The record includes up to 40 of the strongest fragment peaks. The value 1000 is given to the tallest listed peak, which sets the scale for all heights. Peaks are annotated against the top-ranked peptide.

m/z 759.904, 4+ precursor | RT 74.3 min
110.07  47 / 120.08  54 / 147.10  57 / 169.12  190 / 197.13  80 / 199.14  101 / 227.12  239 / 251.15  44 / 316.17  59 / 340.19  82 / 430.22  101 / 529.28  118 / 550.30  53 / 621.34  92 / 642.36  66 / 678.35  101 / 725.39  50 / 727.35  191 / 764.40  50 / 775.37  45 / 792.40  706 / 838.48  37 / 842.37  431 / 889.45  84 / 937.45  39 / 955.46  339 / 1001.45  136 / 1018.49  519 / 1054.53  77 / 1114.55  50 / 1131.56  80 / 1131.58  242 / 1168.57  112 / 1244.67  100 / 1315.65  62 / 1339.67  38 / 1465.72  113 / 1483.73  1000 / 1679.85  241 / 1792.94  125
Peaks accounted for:
| m/z | ion |
|---|---|
| 727.35 | y8 |
| 842.37 | y9 |
| 955.46 | y10 |
| 1054.53 | y11 |
| 1168.57 | y12 |
| 1315.65 | y13 |
| 1483.73 | y15 |
| 1679.85 | y17 |
| 1792.94 | y18 |
| 251.15 | b2 |
| 550.30 | b5 |
| 621.34 | b6 |
| 678.35 | b7 |
| 792.40 | b8 |
| 889.45 | b9 |
| 1018.49 | b10 |
| 1131.58 | b11 |
| 1244.67 | b12 |
| 937.45 | y10-H2O |
| 1465.72 | y15-H2O |
| 775.37 | b8-NH3 |
| 1114.55 | b11-NH3 |
| 764.40 | a8 |
| 197.13 | internal PV |
| 316.17 | internal PAF |
| 340.19 | internal PEL |
| 529.28 | internal PAFNV |
| 642.36 | internal PAFNVI |
| 110.07 | imm(H) |
| 120.08 | imm(F) |
Shortlist:
1. HIADLAGNPELILPVPAFNVIN[Deamidated]GGSHAGNK, confident, 99%
Molecular formula: C136H214N38O41; Calculated mass: 3035.5829 Da; Explained intensity: 84%; Cleavages seen: 17 of 29; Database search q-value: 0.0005; Order not shown by the fragments: H1-I2, A3-L5, P14-V15, P16-A17, G23-K30

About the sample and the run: Derived from Acipenser baerii. Protein digestion was performed with trypsin. Instrument = Orbitrap Exploris 480.